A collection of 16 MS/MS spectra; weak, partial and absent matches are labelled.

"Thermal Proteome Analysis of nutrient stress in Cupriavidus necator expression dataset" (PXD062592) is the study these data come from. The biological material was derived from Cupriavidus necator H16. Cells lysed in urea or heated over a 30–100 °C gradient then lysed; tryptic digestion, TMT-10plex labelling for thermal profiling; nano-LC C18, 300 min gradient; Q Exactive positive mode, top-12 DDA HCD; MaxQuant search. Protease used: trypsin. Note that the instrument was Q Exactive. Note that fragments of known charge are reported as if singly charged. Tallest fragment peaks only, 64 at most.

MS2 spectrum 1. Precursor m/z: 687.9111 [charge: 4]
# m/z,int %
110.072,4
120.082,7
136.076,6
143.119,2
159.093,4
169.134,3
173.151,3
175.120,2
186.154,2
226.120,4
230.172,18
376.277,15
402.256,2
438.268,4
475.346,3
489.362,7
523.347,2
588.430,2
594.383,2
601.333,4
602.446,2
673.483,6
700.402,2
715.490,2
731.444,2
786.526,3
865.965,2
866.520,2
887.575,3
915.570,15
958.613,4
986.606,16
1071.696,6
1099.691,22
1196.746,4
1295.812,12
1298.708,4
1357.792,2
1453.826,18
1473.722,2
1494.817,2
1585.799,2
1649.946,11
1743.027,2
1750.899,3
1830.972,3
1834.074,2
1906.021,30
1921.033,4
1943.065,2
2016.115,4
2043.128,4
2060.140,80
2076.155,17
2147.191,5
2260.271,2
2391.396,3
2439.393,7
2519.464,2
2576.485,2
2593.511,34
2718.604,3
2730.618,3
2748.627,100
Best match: (tmt)-QK(tmt)AEALPVPQLSAFDALLK(tmt) plus a sodium ion in place of a proton (+21.982 Da), site not determined
Estimated probability: 90%
Peaks accounted for: 120.08 (imm(F)), 230.17 (intact tag), 376.28 (y1), 489.36 (y2), 602.45 (y3), 673.48 (y4), 715.49 (b2), 786.53 (b3), 887.58 (a4), 915.57 (b4), 958.61 (a5), 986.61 (b5), 1071.70 (a6), 1099.69 (b6), 1196.75 (b7), 1295.81 (b8), 1453.83 (y11), 1649.95 (y13), 1834.07 (y15), 2076.16 (b15), 2147.19 (b16), 2260.27 (b17), 2391.40 (y18), 2748.63 (parent)

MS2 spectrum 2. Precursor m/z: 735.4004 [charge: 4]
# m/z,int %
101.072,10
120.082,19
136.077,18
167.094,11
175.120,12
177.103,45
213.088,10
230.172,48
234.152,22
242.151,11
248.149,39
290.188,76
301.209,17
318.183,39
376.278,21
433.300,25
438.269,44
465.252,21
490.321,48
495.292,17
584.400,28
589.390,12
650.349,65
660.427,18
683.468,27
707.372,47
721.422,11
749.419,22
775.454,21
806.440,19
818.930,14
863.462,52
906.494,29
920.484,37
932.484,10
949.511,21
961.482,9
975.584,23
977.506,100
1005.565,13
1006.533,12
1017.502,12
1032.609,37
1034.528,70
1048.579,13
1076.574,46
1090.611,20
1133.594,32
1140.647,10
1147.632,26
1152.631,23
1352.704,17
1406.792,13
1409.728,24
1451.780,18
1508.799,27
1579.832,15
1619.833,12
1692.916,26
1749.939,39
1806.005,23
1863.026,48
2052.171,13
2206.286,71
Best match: (tmt)-AH(cam)PDVNNVLLQVFDDGRLTDGK(tmt)
Estimated probability: 70%
Next best: other [30%]
Peaks accounted for: 101.07 (imm(Q)), 120.08 (imm(F)), 230.17 (intact tag), 248.15 (b2 2+), 301.21 (b1), 376.28 (y1), 433.30 (y2), 495.29 (b2), 707.37 (b4), 806.44 (b5), 920.48 (b6), 975.58 (y7), 1006.53 (a7), 1017.50 (b7-NH3), 1034.53 (b7), 1090.61 (y8), 1133.59 (b8), 1352.70 (y10), 1451.78 (y11), 1579.83 (y12), 1692.92 (y13), 1806.01 (y14)

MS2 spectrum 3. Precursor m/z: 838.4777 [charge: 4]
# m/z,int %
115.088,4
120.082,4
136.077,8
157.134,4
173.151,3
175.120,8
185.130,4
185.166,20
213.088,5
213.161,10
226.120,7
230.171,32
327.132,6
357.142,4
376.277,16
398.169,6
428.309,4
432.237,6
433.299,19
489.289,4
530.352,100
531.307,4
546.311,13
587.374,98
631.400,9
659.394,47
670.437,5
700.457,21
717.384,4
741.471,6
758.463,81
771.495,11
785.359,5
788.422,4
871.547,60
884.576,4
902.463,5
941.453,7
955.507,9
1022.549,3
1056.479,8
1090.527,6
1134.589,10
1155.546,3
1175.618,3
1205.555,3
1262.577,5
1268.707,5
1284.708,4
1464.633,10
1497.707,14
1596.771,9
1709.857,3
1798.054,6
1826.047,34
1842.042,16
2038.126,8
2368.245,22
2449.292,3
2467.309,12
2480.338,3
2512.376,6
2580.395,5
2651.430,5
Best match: (tmt)-TASGIVIPDNAAEK(tmt)P(ox)DQGEVLAIGPGK(tmt)
Estimated probability: 35%
Next best: (tmt)-TASGIVIP(ox)DNAAEK(tmt)PDQGEVLAIGPGK(tmt) [20%]; other [45%]
Localization is not certain.
Peaks accounted for for the leading candidate: 157.13 (internal-LA-CO), 185.13 (internal-LA), 185.17 (internal-IV-CO), 213.09 (internal-PD), 213.16 (internal-IV), 230.17 (intact tag), 327.13 (internal-PDN), 357.14 (internal-P(ox)DQ), 376.28 (y1), 398.17 (internal-PDNA), 433.30 (y2), 489.29 (b3), 530.35 (y3), 546.31 (b4), 587.37 (y4), 631.40 (a5), 659.39 (b5), 700.46 (y5), 758.46 (b6), 771.50 (y6), 871.55 (b7), 884.58 (y7), 1175.62 (b19-H2O 2+), 1268.71 (b11), 1798.05 (a14), 1826.05 (b14), 2368.25 (b19), 2449.29 (b20-H2O), 2467.31 (b20), 2480.34 (y20), 2580.40 (b21), 2651.43 (b22)

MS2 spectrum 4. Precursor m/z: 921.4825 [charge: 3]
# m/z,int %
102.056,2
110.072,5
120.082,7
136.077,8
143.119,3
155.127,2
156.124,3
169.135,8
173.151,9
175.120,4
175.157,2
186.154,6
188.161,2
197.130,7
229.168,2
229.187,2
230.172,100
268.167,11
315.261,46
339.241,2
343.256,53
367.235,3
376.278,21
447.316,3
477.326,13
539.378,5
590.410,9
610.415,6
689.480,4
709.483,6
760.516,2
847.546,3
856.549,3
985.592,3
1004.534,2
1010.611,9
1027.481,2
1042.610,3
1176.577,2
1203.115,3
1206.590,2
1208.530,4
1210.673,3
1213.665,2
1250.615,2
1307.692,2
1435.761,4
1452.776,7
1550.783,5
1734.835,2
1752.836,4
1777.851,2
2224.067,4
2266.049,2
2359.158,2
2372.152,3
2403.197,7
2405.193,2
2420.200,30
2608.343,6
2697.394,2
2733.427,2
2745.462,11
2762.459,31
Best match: no reliable match

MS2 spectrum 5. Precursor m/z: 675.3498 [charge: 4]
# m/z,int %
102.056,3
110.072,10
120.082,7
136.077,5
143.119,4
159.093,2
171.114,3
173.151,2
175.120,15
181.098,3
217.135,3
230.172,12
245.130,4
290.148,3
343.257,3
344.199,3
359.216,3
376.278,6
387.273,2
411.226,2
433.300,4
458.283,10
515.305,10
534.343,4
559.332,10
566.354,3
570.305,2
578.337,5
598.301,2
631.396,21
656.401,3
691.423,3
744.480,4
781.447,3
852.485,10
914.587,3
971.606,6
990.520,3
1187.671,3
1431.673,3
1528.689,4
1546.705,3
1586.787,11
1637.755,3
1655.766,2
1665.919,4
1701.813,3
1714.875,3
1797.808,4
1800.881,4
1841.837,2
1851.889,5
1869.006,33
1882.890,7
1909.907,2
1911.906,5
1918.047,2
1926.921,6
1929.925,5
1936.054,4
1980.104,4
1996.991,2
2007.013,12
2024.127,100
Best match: (tmt)-IDTPIEVDYYNHGGILPFVLR and a calcium ion in place of two protons (+37.947 Da), position not fixed by the fragments
Estimated probability: 90%
Peaks accounted for: 102.06 (imm(E)), 110.07 (imm(H)), 120.08 (imm(F)), 136.08 (imm(Y)), 175.12 (y1), 230.17 (intact tag), 343.26 (b1), 344.20 (internal-PFV), 387.27 (y3), 458.28 (b2), 534.34 (y4), 559.33 (b3), 631.40 (y5), 744.48 (y6), 914.59 (y8), 971.61 (y9), 1701.81 (y14), 1800.88 (y15), 1841.84 (b14), 1911.91 (y16-H2O), 1929.93 (y16)

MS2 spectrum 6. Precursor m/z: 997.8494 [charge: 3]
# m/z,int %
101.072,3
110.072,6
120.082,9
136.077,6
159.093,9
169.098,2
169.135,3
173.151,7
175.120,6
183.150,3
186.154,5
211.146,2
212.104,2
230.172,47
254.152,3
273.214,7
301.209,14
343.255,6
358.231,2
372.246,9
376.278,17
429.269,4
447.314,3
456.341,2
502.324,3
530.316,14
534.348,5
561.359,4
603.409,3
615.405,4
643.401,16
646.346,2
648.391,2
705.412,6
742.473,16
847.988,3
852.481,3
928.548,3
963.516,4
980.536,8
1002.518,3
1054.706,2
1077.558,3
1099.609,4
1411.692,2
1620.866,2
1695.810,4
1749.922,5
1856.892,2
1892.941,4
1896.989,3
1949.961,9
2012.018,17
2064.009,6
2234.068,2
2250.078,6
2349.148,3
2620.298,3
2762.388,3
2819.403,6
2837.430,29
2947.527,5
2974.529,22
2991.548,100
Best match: (tmt)-AAGTIVWNGPVGVFEFDQFGNGTK(tmt) with a sodium ion in place of a proton (+21.982 Da) (unlocalised)
Estimated probability: 90%
Peaks accounted for: 101.07 (imm(Q)), 120.08 (imm(F)), 159.09 (imm(W)), 230.17 (intact tag), 254.15 (internal-GPV), 273.21 (a1), 301.21 (b1), 372.25 (b2), 376.28 (y1), 429.27 (b3), 502.32 (a4), 530.32 (b4), 534.35 (y3), 615.41 (a5), 643.40 (b5), 648.39 (y4), 705.41 (y5), 742.47 (b6), 852.48 (y6), 928.55 (b7), 963.52 (y7-NH3), 980.54 (y7), 1077.56 (y8-H2O), 1099.61 (b9), 1749.92 (b15), 1892.94 (y15), 1896.99 (b16), 1949.96 (y16), 2012.02 (b17), 2064.01 (y17), 2250.08 (y18), 2349.15 (y19), 2620.30 (y22), 2991.55 (parent)

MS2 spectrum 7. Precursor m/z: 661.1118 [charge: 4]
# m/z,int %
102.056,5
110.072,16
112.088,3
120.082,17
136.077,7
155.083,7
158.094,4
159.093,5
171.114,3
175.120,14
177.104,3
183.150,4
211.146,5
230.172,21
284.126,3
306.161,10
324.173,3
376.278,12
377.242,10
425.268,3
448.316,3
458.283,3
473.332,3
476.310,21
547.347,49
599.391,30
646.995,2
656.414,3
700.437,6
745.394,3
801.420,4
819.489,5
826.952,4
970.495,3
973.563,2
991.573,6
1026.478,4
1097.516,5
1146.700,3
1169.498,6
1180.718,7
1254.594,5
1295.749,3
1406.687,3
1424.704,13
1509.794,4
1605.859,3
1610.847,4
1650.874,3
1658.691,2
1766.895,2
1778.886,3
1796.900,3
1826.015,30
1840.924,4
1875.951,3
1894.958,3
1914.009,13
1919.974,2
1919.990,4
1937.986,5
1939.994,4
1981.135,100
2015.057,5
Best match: (tmt)-FVALPGESGELGILPGHTPLITR plus a calcium ion in place of two protons (+37.947 Da), site not determined
Estimated probability: 40%
Next best: other [60%]
Peaks accounted for: 102.06 (imm(E)), 110.07 (imm(H)), 112.09 (imm(R-NH3)), 120.08 (imm(F)), 158.09 (y1-NH3), 175.12 (y1), 230.17 (intact tag), 377.24 (b1), 448.32 (a2), 476.31 (b2), 547.35 (b3), 599.39 (y5), 700.44 (y6), 819.49 (y7-H2O), 973.56 (y9-H2O), 991.57 (y9), 1254.59 (b10), 1406.69 (b12-H2O), 1424.70 (b12), 1650.87 (b14)

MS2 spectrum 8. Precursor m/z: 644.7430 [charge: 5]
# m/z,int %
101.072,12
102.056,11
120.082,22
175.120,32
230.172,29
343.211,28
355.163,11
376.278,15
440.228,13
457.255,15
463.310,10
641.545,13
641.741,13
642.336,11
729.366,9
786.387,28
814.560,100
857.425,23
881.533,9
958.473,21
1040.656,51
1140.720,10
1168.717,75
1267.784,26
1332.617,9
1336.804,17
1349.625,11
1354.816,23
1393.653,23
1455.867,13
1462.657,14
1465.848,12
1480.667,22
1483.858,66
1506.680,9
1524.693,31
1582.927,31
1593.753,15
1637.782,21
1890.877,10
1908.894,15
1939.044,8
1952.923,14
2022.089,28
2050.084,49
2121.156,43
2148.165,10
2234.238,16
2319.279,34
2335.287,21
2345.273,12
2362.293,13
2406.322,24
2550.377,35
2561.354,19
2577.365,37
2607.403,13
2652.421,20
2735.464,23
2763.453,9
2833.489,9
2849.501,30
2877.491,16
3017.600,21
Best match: not identified

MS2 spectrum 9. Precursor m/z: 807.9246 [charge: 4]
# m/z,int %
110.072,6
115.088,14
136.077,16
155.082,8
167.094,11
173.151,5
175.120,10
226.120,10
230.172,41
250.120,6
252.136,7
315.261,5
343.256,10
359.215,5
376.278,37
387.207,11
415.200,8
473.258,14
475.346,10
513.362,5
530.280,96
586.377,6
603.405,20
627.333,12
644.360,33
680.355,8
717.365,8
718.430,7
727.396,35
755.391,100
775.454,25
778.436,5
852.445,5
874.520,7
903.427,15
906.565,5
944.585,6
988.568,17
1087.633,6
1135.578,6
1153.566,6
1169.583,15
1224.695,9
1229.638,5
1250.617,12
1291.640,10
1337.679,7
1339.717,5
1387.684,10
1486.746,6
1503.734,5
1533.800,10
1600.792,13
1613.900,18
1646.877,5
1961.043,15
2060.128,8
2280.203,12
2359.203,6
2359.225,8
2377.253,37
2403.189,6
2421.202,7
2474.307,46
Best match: (tmt)-EGGGPQPPGYVSNLLH(cam)DHVNVGDQVK(tmt)
Estimated probability: 85%
Next best: other [15%]
Peaks accounted for: 110.07 (imm(H)), 136.08 (imm(Y)), 155.08 (internal-GP), 226.12 (internal-PQ), 230.17 (intact tag), 252.14 (internal-PPG), 359.22 (b1), 376.28 (y1), 415.20 (internal-PPGY), 473.26 (b3), 475.35 (y2), 530.28 (b4), 586.38 (y3-NH3), 603.41 (y3), 627.33 (b5), 718.43 (y4), 727.40 (a6), 755.39 (b6), 775.45 (y5), 852.45 (b7), 874.52 (y6), 988.57 (y7), 1087.63 (y8), 1169.58 (b10), 1224.70 (y9), 1337.68 (b12-H2O), 1339.72 (y10), 1533.80 (y11), 1646.88 (y12), 1961.04 (y15), 2060.13 (y16), 2280.20 (y18), 2359.23 (y19-H2O), 2377.25 (y19), 2474.31 (y20)

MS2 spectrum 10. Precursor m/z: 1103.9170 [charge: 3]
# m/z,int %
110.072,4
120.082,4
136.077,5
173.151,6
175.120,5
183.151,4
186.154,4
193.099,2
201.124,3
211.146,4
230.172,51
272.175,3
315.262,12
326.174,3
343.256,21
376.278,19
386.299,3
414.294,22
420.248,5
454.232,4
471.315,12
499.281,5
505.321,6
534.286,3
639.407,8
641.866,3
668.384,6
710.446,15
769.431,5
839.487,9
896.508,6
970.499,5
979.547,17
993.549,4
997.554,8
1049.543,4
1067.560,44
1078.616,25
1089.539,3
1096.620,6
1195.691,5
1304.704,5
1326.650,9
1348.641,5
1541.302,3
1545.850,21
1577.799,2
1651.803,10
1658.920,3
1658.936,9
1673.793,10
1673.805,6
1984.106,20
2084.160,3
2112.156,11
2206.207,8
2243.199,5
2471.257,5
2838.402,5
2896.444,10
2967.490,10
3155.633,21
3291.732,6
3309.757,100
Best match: none found

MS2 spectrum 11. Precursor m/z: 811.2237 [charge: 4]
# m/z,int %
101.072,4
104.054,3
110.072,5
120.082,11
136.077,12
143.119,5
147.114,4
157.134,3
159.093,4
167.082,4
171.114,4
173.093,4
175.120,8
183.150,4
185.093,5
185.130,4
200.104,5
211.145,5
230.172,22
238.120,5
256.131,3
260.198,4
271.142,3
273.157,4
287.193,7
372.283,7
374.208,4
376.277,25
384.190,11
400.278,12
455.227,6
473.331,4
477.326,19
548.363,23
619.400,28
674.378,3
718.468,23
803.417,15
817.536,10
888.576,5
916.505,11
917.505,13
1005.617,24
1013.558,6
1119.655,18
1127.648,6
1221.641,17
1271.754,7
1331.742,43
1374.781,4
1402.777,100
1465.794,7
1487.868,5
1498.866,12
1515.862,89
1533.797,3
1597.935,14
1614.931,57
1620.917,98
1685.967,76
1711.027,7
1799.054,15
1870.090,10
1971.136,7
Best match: (tmt)-K(tmt)FVGDNPN(deam)AIVAIATPSAQAVVAATK(tmt)
Estimated probability: 95%
Peaks accounted for: 101.07 (imm(Q)), 120.08 (imm(F)), 143.12 (internal-VA-CO), 157.13 (internal-AI-CO), 167.08 (internal-PS-H2O), 171.11 (internal-VA), 173.09 (internal-AT), 185.09 (internal-PS), 185.13 (internal-AI), 200.10 (internal-AQ), 230.17 (intact tag), 238.12 (internal-PSA-H2O), 256.13 (internal-PSA), 271.14 (internal-AQA), 376.28 (y1), 384.19 (internal-PSAQ), 455.23 (internal-PSAQA), 477.33 (y2), 548.36 (y3), 619.40 (y4), 718.47 (y5), 817.54 (y6), 888.58 (y7), 1005.62 (b5), 1119.66 (b6), 1271.75 (y11), 1331.74 (b8), 1374.78 (b24-NH3 2+), 1402.78 (b9), 1487.87 (a10), 1515.86 (b10), 1614.93 (b11), 1685.97 (b12), 1799.05 (b13), 1870.09 (b14), 1971.14 (b15)

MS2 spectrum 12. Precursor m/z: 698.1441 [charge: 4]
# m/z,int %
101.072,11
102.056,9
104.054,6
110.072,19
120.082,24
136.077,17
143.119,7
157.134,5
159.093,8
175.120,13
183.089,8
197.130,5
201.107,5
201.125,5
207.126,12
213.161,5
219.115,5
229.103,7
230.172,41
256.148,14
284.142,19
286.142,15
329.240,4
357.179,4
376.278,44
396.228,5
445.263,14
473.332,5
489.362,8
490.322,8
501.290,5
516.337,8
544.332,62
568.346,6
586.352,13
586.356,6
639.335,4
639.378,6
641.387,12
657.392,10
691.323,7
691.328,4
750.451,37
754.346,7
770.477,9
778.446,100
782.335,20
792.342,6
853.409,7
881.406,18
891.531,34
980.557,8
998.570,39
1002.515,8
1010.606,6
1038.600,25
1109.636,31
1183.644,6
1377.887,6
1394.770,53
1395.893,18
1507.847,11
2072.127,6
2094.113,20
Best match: (tmt)-TNVPHIFAIGDIVGQPM(ox)LAH(cam)K(tmt)
Estimated probability: 55%
Next best: (tmt)-TNVPHIFAIGDIVGQP(ox)MLAH(cam)K(tmt) [20%]; other [25%]
Localization is not certain.
Peaks accounted for for the leading candidate: 101.07 (imm(Q)), 104.05 (imm(M)), 110.07 (imm(H)), 120.08 (imm(F)), 197.13 (internal-VP), 213.16 (internal-IV), 219.12 (internal-FA), 230.17 (intact tag), 286.14 (internal-IGD), 357.18 (internal-AIGD), 376.28 (y1), 445.26 (b2), 516.34 (a3), 544.33 (b3), 641.39 (b4), 750.45 (a5), 778.45 (b5), 891.53 (b6), 998.57 (y6), 1010.61 (a7), 1038.60 (b7), 1109.64 (b8), 1183.64 (y8), 1394.77 (b11), 1507.85 (b12)

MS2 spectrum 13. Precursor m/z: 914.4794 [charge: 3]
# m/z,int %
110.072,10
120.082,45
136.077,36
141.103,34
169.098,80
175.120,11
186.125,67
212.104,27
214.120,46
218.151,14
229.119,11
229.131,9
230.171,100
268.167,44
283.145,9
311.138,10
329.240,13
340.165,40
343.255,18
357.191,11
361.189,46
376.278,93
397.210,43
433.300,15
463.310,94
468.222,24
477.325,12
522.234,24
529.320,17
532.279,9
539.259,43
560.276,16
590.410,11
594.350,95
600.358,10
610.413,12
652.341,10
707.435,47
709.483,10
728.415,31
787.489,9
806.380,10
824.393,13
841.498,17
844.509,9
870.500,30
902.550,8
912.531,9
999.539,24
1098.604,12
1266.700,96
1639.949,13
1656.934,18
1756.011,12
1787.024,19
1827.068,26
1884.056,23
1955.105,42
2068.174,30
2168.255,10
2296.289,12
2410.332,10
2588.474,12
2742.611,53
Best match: NVFYTGAAPNQQAIPAVEYLMSK(tmt)
Estimated probability: 99%
Peaks accounted for: 120.08 (imm(F)), 136.08 (imm(Y)), 141.10 (internal-AP-CO), 169.10 (internal-AP), 186.13 (a2), 212.10 (internal-PN), 214.12 (b2), 229.12 (internal-VE), 230.17 (intact tag), 268.17 (internal-PAV), 283.15 (internal-FY-CO), 311.14 (internal-FY), 340.17 (internal-PNQ), 361.19 (b3), 376.28 (y1), 397.21 (internal-PAVE), 463.31 (y2), 468.22 (internal-PNQQ), 539.26 (internal-PNQQA), 560.28 (internal-PAVEY), 594.35 (y3), 652.34 (internal-PNQQAI), 707.44 (y4), 806.38 (b8-H2O), 824.39 (b8), 870.50 (y5), 999.54 (y6), 1098.60 (y7), 1266.70 (y9)

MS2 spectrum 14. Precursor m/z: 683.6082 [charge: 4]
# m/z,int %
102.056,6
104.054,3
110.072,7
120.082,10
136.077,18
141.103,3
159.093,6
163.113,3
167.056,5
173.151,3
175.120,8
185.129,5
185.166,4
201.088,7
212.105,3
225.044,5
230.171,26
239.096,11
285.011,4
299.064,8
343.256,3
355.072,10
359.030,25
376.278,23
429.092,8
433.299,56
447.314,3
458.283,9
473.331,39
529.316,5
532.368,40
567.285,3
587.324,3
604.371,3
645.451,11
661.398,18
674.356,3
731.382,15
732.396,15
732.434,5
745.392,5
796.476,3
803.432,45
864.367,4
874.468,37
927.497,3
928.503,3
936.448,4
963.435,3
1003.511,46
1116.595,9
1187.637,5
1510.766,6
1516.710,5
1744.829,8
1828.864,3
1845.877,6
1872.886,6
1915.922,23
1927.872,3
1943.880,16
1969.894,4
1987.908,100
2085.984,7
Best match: (tmt)-LDESGITYIGAEVEAGDVLVGK(tmt) with a calcium ion in place of two protons (+37.947 Da) (unlocalised)
Estimated probability: 90%
Peaks accounted for: 102.06 (imm(E)), 136.08 (imm(Y)), 201.09 (internal-EA), 230.17 (intact tag), 343.26 (b1), 376.28 (y1), 433.30 (y2), 458.28 (b2), 532.37 (y3), 587.32 (b3), 645.45 (y4), 674.36 (b4), 731.38 (b5), 803.43 (y14-H2O 2+), 927.50 (b7-H2O), 928.50 (b7-H2O isotope), 1510.77 (y13), 1516.71 (b12), 1744.83 (b14), 1872.89 (b16), 1969.89 (b17-H2O), 1987.91 (b17)

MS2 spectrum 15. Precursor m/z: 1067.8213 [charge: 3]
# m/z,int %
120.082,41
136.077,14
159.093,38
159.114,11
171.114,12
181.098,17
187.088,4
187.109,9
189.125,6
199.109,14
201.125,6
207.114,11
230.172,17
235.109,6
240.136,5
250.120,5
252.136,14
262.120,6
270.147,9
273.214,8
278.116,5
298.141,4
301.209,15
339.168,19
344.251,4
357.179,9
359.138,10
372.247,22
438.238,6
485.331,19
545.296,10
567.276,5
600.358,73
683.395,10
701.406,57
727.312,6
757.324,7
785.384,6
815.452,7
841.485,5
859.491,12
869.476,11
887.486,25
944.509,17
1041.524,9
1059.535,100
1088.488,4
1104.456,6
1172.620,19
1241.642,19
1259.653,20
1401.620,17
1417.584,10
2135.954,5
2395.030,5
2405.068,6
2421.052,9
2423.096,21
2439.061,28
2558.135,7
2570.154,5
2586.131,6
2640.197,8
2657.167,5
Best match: (tmt)-AALDTWGDISFNYTPTDTSDFAPTASVA with a potassium ion in place of a proton (+37.956 Da) (unlocalised)
Estimated probability: 90%
Peaks accounted for: 120.08 (imm(F)), 136.08 (imm(Y)), 159.09 (imm(W)), 159.11 (internal-SV-CO), 171.11 (y2-H2O), 181.10 (internal-TP-H2O), 187.11 (internal-SV), 189.13 (y2), 199.11 (internal-TP), 201.13 (internal-IS), 207.11 (internal-SF-CO), 230.17 (intact tag), 235.11 (internal-SF), 250.12 (internal-NY-CO), 252.14 (internal-APT-H2O), 262.12 (internal-FN), 270.15 (internal-APT), 273.21 (a1), 278.12 (internal-NY), 301.21 (b1), 344.25 (a2), 357.18 (internal-PTAS), 359.14 (internal-WGD), 372.25 (b2), 485.33 (b3), 545.30 (y6), 600.36 (b4), 683.40 (b5-H2O), 701.41 (b5), 859.49 (a6), 869.48 (b6-H2O), 887.49 (b6), 944.51 (b7), 1041.52 (b8-H2O), 1059.54 (b8), 1172.62 (b9), 1241.64 (b10-H2O), 1259.65 (b10), 1417.58 (y14), 2135.95 (b17), 2421.05 (b20-H2O), 2439.06 (b20), 2558.14 (a21), 2586.13 (b21), 2657.17 (b22)

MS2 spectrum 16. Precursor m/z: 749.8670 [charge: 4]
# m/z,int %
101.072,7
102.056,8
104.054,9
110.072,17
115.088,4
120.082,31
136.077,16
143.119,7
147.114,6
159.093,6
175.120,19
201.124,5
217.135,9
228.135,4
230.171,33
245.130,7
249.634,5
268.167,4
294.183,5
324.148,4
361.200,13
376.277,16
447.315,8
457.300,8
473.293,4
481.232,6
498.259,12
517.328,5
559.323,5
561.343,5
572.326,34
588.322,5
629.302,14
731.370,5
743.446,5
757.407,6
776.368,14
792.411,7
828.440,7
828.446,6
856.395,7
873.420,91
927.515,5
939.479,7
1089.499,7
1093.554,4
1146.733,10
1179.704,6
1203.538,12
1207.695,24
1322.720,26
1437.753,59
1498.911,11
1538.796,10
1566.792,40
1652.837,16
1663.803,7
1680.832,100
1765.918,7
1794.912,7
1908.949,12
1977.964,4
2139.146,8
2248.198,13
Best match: (tmt)-GGLDFMK(tmt)DDENINSQ(deam)PFMHWR
Estimated probability: 95%
Peaks accounted for: 102.06 (imm(E)), 104.05 (imm(M)), 110.07 (imm(H)), 120.08 (imm(F)), 159.09 (imm(W)), 175.12 (y1), 217.14 (internal-PF-CO), 228.14 (internal-NI), 230.17 (intact tag), 245.13 (internal-PF), 249.63 (y3 2+), 324.15 (internal-HW), 361.20 (y2), 457.30 (b3), 473.29 (internal-K(tmt)D), 481.23 (y3-NH3), 498.26 (y3), 572.33 (b4), 588.32 (internal-K(tmt)DD), 629.30 (y4), 776.37 (y5), 856.40 (y6-NH3), 873.42 (y6), 1089.50 (y8), 1179.70 (a7), 1203.54 (y9), 1207.70 (b7), 1322.72 (b8), 1437.75 (b9), 1538.80 (a10), 1566.79 (b10), 1652.84 (a11), 1663.80 (b11-NH3), 1680.83 (b11), 1977.96 (b14-NH3)